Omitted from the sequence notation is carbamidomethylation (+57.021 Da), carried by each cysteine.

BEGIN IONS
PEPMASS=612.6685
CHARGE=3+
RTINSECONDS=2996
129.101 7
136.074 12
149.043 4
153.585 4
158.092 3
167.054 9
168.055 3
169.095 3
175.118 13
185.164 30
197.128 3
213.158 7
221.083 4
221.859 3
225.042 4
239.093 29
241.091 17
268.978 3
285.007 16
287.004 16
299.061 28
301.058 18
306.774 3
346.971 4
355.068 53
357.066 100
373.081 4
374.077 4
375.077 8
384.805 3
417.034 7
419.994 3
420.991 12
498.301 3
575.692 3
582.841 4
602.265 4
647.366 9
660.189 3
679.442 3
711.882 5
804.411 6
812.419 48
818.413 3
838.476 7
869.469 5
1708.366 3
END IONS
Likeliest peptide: VISNEEVARPLGLAPDR
Estimated confidence: good, 90%
PTMs: none | Bonds covered: 6 of 16 | Protein's organism: Nitrospira moscoviensis | Observed mass: 1834.984 Da | Order taken from the database: V1-I2, S3-N4, V7-R9, P10-D16
Assignments: [(175.118, "y1"), (838.476, "y8"), (582.841, "y11++"), (647.366, "y12++"), (711.882, "y13++"), (812.419, "y15++"), (213.158, "b2"), (158.092, "y1-NH3"), (185.164, "a2")]

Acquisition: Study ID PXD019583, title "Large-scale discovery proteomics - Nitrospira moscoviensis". The sample was obtained from Nitrospira moscoviensis. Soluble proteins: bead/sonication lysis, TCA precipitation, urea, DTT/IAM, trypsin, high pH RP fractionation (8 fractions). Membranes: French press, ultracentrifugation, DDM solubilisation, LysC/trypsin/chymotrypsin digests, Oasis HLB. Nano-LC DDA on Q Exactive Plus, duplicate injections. Conditions of this sample: run type: fraction series; strain: M-1; genome: NZ_CP011801.1; material: cells; medium: NOB mineral salts medium with nitrite; setting: membrane bioreactor, steady state; extract: soluble protein fraction, high pH reversed-phase fractionated; fraction: high pH fraction 5. The enzyme used for digestion was trypsin.